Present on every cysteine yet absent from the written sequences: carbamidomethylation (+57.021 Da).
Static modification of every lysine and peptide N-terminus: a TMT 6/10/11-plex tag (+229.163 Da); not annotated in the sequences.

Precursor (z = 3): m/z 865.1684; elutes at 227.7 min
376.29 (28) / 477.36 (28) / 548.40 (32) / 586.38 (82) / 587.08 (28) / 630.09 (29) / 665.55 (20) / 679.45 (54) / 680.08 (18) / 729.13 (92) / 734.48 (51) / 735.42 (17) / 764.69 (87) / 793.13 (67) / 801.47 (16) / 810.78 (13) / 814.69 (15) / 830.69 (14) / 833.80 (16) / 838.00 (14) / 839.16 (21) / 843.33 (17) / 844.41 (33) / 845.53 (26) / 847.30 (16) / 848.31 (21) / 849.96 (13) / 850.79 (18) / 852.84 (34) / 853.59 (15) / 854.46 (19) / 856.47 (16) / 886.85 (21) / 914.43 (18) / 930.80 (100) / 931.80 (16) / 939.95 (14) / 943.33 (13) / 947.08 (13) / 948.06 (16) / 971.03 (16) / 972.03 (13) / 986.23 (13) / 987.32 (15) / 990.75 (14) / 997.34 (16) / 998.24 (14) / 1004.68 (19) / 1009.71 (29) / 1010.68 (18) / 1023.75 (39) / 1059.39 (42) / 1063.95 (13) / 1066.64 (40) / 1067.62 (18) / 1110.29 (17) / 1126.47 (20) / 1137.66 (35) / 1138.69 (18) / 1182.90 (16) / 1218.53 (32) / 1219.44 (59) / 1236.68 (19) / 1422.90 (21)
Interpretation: LNEIKDSVVAGFQWATK
Certainty: almost certain, 99%
Mods: only the fixed ones
Elemental formula: C111[13C]12H196N25[15N]3O32
Monoisotopic mass: 2592.4884 Da
Mass error: -1.9 ppm
Cleavages seen: 13 of 16
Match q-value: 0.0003
Peak assignments:
376.29 (28) = y1 / 477.36 (28) = y2 / 548.40 (32) = y3 / 586.38 (82) = b3 / 587.08 (28) = ? / 630.09 (29) = b7++ / 665.55 (20) = ? / 679.45 (54) = b8++ / 680.08 (18) = ? / 729.13 (92) = b9++ / 734.48 (51) = y4 / 735.42 (17) = y4 isotope / 764.69 (87) = b10++ / 793.13 (67) = b11++ / 801.47 (16) = ? / 810.78 (13) = ? / 814.69 (15) = ? / 830.69 (14) = ? / 833.80 (16) = ? / 838.00 (14) = ? / 839.16 (21) = ? / 843.33 (17) = ? / 844.41 (33) = ? / 845.53 (26) = ? / 847.30 (16) = ? / 848.31 (21) = ? / 849.96 (13) = ? / 850.79 (18) = ? / 852.84 (34) = ? / 853.59 (15) = ? / 854.46 (19) = ? / 856.47 (16) = ? / 886.85 (21) = ? / 914.43 (18) = ? / 930.80 (100) = b13++ / 931.80 (16) = ? / 939.95 (14) = ? / 943.33 (13) = ? / 947.08 (13) = ? / 948.06 (16) = y13++ / 971.03 (16) = ? / 972.03 (13) = ? / 986.23 (13) = ? / 987.32 (15) = ? / 990.75 (14) = ? / 997.34 (16) = ? / 998.24 (14) = ? / 1004.68 (19) = y14++ / 1009.71 (29) = y6 / 1010.68 (18) = y6 isotope / 1023.75 (39) = b14++ / 1059.39 (42) = b15++ / 1063.95 (13) = ? / 1066.64 (40) = y7 / 1067.62 (18) = y7 isotope / 1110.29 (17) = ? / 1126.47 (20) = y16++ / 1137.66 (35) = y8 / 1138.69 (18) = y8 isotope / 1182.90 (16) = ? / 1218.53 (32) = ? / 1219.44 (59) = ? / 1236.68 (19) = y9 / 1422.90 (21) = y11

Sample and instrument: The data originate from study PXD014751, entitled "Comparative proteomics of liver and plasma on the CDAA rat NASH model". The analysed material came from Rattus norvegicus. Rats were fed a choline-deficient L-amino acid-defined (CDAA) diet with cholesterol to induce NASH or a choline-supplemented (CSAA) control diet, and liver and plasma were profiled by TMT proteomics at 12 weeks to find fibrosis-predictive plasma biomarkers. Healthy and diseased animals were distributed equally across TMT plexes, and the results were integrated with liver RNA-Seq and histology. Recorded for this sample: strain: Han Wistar (RjHan:WI); time: 12 weeks on diet; diet: CDAA and CSAA animals mixed in one TMT plex. Proteolysis was carried out with trypsin. Instrument: Orbitrap Fusion Lumos; fragmentation: CID. Low-resolution MS/MS; allow 0.5 m/z on fragment masses.